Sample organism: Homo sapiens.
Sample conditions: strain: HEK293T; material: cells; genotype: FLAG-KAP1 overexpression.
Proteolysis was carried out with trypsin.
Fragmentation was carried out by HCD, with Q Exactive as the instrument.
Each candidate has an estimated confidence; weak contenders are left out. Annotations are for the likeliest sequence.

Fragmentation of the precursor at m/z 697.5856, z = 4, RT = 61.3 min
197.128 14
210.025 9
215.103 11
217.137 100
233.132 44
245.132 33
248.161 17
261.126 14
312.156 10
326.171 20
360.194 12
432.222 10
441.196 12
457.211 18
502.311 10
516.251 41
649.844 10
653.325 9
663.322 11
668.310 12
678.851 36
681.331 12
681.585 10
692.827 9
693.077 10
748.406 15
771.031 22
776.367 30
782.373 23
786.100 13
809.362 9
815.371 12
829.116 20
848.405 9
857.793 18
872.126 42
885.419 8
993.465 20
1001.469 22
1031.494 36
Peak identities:
ion	m/z
y2 +TK	248.161
y6	748.406
y7 2+ +D	432.222
y14 2+	885.419
y20 3+	815.371
y21 3+ +V	848.405
b2 +MI	245.132
b12 2+	668.310
y8-H2O	1031.494
y8-H2O 2+	516.251
y16-H2O 2+	993.465
a2	217.137
p-H2O 4+	693.077
int(PV)	197.128
int(VD)	215.103
int(VDP)	312.156
int(PVE)	326.171
int(DPVE)	441.196
Shortlist:
#1 MIVDPVEPHGEMKFQWDLNAW[Oxidation]TK: 25%
#2 M[Oxidation]IVDPVEPHGEMKFQWDLNAWTK: 10%
Same sequence; the site is what is uncertain.
Observed mass: 2786.313 Da